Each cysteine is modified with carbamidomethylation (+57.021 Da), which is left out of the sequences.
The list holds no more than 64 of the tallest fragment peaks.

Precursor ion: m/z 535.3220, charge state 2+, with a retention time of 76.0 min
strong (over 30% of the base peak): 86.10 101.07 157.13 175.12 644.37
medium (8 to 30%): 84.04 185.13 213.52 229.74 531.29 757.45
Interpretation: ALQLLLQDR (confidence 98%)
Modified residues: none | Calculated mass: 1068.6291 Da | Bond coverage: 5 of 8 | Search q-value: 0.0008 | Order taken from the database: A1-L2, L6-D8
Interpreted peaks:
m/z 86.10: immonium L/I
m/z 157.13: a_2
m/z 101.07: immonium Q
m/z 175.12: y_1
m/z 644.37: y_5
m/z 531.29: y_4
m/z 757.45: y_6
m/z 185.13: b_2
m/z 84.04: immonium Q-17

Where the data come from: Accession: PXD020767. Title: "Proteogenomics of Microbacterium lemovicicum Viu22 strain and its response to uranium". The biological source of the sample is Microbacterium sp. LEw-1055. For digestion, trypsin was used. The mass spectrometer was Q Exactive HF.